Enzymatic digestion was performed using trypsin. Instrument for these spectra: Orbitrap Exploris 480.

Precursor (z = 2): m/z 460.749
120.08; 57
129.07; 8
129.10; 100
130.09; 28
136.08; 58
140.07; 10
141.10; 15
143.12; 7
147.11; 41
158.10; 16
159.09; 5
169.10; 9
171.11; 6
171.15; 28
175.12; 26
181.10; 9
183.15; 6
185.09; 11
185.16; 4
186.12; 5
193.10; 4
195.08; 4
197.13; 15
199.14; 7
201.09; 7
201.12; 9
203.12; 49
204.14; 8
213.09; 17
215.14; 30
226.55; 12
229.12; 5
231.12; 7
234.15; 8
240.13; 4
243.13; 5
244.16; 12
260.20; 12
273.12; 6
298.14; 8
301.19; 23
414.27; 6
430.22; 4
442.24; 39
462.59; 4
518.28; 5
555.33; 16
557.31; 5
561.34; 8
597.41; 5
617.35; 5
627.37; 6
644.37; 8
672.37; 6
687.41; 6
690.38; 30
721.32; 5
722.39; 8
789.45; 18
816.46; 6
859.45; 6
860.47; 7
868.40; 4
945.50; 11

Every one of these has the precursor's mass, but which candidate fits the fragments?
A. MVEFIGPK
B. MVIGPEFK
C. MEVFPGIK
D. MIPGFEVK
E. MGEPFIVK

Result: A, MVEFIGPK. Matched b and y ion counts: 8 for A, 4 for B, 5 for C, 2 for D and 2 for E.

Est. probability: 99%
Assignments: 147.11 [y1+] | 244.16 [y2+] | 301.19 [y3+] | 414.27 [y4+] | 561.34 [y5+] | 690.38 [y6+] | 789.45 [y7+] | 231.12 [b2+] | 129.10 [y1-H2O+] | 130.09 [y1-NH3+] | 672.37 [y6-H2O+] | 203.12 [a2+] | 120.08 [imm. F]